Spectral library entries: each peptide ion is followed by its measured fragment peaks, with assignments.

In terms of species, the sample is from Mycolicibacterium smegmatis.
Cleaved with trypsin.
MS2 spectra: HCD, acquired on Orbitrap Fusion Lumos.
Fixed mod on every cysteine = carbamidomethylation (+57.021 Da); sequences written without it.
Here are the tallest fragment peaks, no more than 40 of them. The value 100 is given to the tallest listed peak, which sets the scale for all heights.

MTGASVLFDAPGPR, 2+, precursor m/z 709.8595
127.09: 11.2%, 129.10: 13.7%, 136.08: 14.3%,
160.08: 18.9%, 178.22: 27.6%, 185.16: 11.5%,
205.10: 10.5% "a(2)", 233.09: 10.1% "b(2)", 244.63: 12.5%,
260.11: 8.0%, 262.15: 11.0%, 290.12: 7.7% "b(3)",
343.14: 8.1% "b(4)-H2O", 361.15: 9.0% "b(4)", 409.22: 12.0% "y(4)-NH3",
426.24: 27.9% "y(4)", 440.19: 10.9%, 488.24: 19.8%,
497.28: 55.3% "y(5)", 514.39: 7.1%, 529.24: 11.2% "b(6)-H2O",
612.31: 22.1% "y(6)", 615.31: 15.1%, 675.40: 10.1%,
712.92: 8.5%, 732.31: 11.0%, 759.37: 50.6% "y(7)",
808.96: 7.6%, 872.46: 100.0% "y(8)", 875.51: 27.1%,
971.53: 23.2% "y(9)", 1058.56: 28.0% "y(10)", 1130.58: 7.4%,
1186.62: 19.4% "y(12)"
How sure: confident

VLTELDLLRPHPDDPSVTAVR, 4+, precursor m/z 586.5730
159.11: 10.8%, 173.13: 9.9%, 175.12: 12.3% "y(1)",
178.21: 12.7%, 185.16: 70.0% "a(2)", 187.14: 8.9%,
203.10: 18.3% "int TE-CO", 213.16: 26.5% "b(2)", 217.08: 10.7%,
231.10: 30.1% "int TE", 244.70: 8.5%, 274.19: 9.5% "y(2)",
326.17: 8.5%, 328.11: 10.4% "int PDD", 446.27: 30.2% "y(4)",
472.86: 8.7%, 528.77: 28.4% "y(10)++", 545.34: 14.9% "y(5)",
634.34: 20.4% "y(17)+++", 671.36: 11.3% "b(6)", 677.69: 10.5%,
695.71: 10.7%, 699.83: 29.1%, 711.04: 100.0% "y(19)+++",
729.42: 79.0% "y(7)", 749.07: 26.4%, 836.95: 19.8% "y(15)++",
844.45: 15.7% "y(8)", 849.90: 12.6%, 894.47: 23.6% "y(16)++",
912.49: 12.0%, 913.48: 9.9%, 947.40: 11.1%,
951.01: 33.2% "y(17)++", 951.51: 43.9% "y(17)++ M+1", 1016.04: 10.0%,
1021.99: 10.2%, 1075.58: 26.2%, 1172.60: 17.9%,
1208.13: 11.0%
How sure: confident

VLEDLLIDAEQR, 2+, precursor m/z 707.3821
129.10: 10.8%, 136.07: 18.4%, 143.08: 24.2%,
175.12: 19.0% "y(1)", 178.22: 19.7%, 185.16: 72.9% "a(2)",
213.16: 45.3% "b(2)", 223.11: 13.6%, 245.08: 10.6% "int ED",
258.14: 14.2%, 303.17: 16.2% "y(2)", 328.18: 10.2%,
342.20: 22.2% "b(3)", 346.21: 11.7%, 358.16: 29.9% "int LED",
443.24: 10.8%, 457.22: 17.6% "b(4)", 471.24: 19.3% "int LEDL",
503.25: 47.7% "y(4)", 542.31: 16.2% "a(5)", 561.21: 16.4%,
570.31: 20.2% "b(5)", 584.32: 10.9%, 618.28: 81.9% "y(5)",
641.00: 12.2%, 689.30: 13.7%, 701.69: 19.6%,
731.36: 97.4% "y(6)", 746.05: 10.6%, 760.45: 19.6%,
824.43: 15.9%, 844.44: 100.0% "y(7)", 873.53: 20.8%,
874.96: 28.5%, 910.48: 29.5%, 961.00: 42.5%,
996.52: 36.2%, 1072.55: 25.7% "y(9)", 1118.56: 21.7%,
1201.59: 22.6% "y(10)"
How sure: confident